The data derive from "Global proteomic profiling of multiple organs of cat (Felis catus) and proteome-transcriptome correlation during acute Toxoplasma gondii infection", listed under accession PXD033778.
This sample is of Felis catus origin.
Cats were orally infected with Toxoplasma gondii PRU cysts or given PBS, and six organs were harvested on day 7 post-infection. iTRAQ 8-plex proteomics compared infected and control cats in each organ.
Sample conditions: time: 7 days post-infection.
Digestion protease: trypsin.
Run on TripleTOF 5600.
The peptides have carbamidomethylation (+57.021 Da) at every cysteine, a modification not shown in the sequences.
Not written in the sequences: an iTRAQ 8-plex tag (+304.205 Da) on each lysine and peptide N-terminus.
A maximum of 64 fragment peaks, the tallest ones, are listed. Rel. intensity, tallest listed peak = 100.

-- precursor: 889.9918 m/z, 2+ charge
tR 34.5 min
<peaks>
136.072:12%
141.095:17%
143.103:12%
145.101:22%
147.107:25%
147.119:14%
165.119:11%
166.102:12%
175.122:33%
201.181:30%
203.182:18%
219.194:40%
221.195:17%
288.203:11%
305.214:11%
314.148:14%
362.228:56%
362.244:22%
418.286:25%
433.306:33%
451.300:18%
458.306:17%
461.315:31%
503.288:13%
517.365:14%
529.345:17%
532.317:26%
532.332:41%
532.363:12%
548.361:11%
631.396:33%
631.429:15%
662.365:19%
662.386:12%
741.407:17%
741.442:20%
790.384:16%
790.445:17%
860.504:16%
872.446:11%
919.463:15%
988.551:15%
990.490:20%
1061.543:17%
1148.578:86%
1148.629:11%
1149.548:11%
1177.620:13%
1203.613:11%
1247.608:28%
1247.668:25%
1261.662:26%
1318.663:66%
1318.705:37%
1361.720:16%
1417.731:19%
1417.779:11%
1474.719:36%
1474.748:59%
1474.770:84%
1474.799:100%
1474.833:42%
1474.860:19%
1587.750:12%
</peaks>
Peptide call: GVAVSAAECTALGLR [0.99]
Mass error: +1.5 ppm
Intensity explained: 32%
Backbone bonds with an ion: 11 of 14
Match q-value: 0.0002
From protein: MOSC domain-containing protein (MTARC2, A0ABI7W3A5)
Order not fixed by the main ion series: E8-T10, L12-G13
Matched peaks:
- y1, 175.122
- y2, 288.203
- y4, 458.306
- y5, 529.345
- y8, 919.463
- y9, 990.490
- y10, 1061.543
- y11, 1148.578
- y12, 1247.608
- y13, 1318.663
- y14, 1417.731
- b1, 362.228
- b3, 532.332
- b4, 631.396
- b7, 860.504
- a2, 433.306